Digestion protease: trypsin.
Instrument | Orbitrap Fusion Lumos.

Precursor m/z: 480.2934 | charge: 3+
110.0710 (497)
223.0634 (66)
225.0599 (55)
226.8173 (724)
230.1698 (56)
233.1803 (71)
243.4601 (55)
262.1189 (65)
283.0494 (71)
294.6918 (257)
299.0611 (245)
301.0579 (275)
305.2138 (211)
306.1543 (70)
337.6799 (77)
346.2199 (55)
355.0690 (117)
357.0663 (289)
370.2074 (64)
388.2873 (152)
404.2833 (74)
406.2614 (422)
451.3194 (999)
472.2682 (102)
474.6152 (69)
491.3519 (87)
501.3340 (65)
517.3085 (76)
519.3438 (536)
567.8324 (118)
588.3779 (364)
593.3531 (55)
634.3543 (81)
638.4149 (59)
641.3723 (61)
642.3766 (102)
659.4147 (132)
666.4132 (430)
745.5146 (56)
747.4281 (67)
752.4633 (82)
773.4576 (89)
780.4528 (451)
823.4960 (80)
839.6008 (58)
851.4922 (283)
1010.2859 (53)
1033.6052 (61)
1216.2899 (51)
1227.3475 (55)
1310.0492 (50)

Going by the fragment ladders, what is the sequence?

The precursor appears at m/z 480.2934 with charge 3+; its neutral mass is 1437.858 Da.

y ladder, read from the C-terminal end, beginning with water plus a proton (19.018):
y1 451.3194: +432.3016 = K(+304.21)
y2 588.3779: +137.0585 = H
y3 659.4147: +71.0368 = A
y4 773.4576: +114.0429 = N
y6 1033.6052: +260.1476 = a gap that fits F + L/I (order open)
Step from the final y ion to the whole peptide (MH+): 405.26 = T with the terminal +304.21

b-ion ladder, read starting at the N-terminus, from a single proton (1.007):
b1 406.2614: +405.2541 = T with the terminal +304.21
b2 519.3438: +113.0824 = L/I
b3 666.4132: +147.0694 = F
b4 780.4528: +114.0396 = N
b5 851.4922: +71.0394 = A
Delta mass, final b ion to full peptide (MH+ minus water): 569.36 = a gap that fits H + K(+304.21) (order open)

Answer: the peptide is [TMTpro]-TIFNAHK[TMTpro], with calculated mass 1437.859 Da. The steps do not tell L from I, so the letters chosen there are not shown by the ladders.

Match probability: 99%
Fragment ions: Imm-H at 110.0710 | internal FN at 262.1189 | y2(2+) at 294.6918 | tag ion at 305.2138 | b1 at 406.2614 | y1 at 451.3194 | precursor-NH3(3+) at 474.6152 | a2 at 491.3519 | b2-H2O at 501.3340 | y6(2+) at 517.3085 | b2 at 519.3438 | y2 at 588.3779 | a3 at 638.4149 | y3 at 659.4147 | b3 at 666.4132 | a4 at 752.4633 | y4 at 773.4576 | b4 at 780.4528 | a5 at 823.4960 | b5 at 851.4922 | y6 at 1033.6052